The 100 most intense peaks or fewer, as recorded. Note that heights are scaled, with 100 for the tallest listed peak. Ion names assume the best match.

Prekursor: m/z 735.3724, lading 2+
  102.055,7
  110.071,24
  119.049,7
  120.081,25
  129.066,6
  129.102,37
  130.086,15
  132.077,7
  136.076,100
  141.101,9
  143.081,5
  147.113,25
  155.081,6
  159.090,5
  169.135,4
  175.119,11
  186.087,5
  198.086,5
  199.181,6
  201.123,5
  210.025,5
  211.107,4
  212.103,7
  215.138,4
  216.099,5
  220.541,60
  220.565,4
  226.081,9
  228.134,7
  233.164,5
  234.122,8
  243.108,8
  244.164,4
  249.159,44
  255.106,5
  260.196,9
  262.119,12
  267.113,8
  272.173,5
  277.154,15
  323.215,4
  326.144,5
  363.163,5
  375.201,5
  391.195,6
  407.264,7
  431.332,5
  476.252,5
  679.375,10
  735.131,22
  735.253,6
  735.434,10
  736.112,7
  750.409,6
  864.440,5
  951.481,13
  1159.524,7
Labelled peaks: y(1)+ (147.113), y(2)+ (260.196), y(3)+ (407.264), y(6)+ (679.375), y(7)+ (750.409), y(8)+ (864.440), y(9)+ (951.481), y(9)++ (476.252), b(2)+ (277.154), b(3)+ (391.195), y(1)-H2O+ (129.102), y(1)-NH3+ (130.086), a(2)+ (249.159), AG internal (129.066), NA internal (186.087), QS-H2O internal (198.086), QS internal (216.099), LN internal (228.134), NQ internal (243.108), SQF internal (363.163), Imm-F (120.081), Imm-Y (136.076)
Peptide candidates:
#1 YLNQSNAGSQFIK: confident
PTMs: none
Formula: C65H100N18O21
Precursor mass error: -0.5 ppm
Share of listed intensity explained: 54%
Bonds covered: 9 of 12
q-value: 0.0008
Protein: DNA helicase (PF3D7_1317100, Q8IEE5)
Position in protein: 64-76
Observed mass: 1468.730 Da
Stretches of unproven order: Y1-L2, G8-Q10

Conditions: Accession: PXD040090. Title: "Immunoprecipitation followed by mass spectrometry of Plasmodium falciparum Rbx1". Sample organism: Plasmodium falciparum 3D7. Sample conditions: genotype: episomal PfRbx1-myc expression; treatment: Myc-Trap immunoprecipitation; extract: anti-Myc immunoprecipitate eluate. The peptides come from proteins digested with trypsin. Instrument: Q Exactive HF, HCD.